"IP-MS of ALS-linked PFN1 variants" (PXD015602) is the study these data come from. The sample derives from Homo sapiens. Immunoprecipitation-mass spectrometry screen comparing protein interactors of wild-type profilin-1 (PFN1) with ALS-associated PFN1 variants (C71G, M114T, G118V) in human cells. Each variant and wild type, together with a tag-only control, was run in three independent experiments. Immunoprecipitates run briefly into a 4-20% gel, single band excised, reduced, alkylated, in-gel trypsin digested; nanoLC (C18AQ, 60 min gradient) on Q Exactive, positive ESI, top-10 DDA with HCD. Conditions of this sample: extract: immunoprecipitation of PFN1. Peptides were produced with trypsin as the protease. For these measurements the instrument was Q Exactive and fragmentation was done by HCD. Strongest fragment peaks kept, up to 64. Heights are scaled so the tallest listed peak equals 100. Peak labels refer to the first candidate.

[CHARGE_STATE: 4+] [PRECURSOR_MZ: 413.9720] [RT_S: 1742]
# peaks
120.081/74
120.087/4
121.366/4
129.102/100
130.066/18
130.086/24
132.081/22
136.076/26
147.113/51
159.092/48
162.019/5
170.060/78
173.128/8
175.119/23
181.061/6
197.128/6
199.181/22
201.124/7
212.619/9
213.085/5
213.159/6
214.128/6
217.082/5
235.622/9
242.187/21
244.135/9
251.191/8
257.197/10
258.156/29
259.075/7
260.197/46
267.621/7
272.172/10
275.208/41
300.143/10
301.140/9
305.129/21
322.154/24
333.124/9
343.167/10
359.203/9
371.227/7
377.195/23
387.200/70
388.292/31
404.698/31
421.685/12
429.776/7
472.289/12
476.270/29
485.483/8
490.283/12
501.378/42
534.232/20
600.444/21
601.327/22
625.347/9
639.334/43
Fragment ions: {"y1": 147.113, "y2": 275.208, "y3": 388.292, "y4": 501.378, "y4 2+": 251.191, "y5": 600.444, "b2": 258.156, "b3": 387.200, "b4": 534.232, "b4 2+": 267.621, "y1-H2O": 129.102, "y1-NH3": 130.086, "y2-H2O": 257.197, "y7-H2O 2+": 429.776, "a3": 359.203, "imm(F)": 120.081}
Top candidate: RTEM[Oxidation]ENEFVLIKK (very strong)
PTMs: oxidation on M4
Monoisotopic mass: 1651.8603 Da
Share of listed intensity explained: 44%
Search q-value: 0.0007
Organism: Homo sapiens
Precursor neutral mass: 1651.859 Da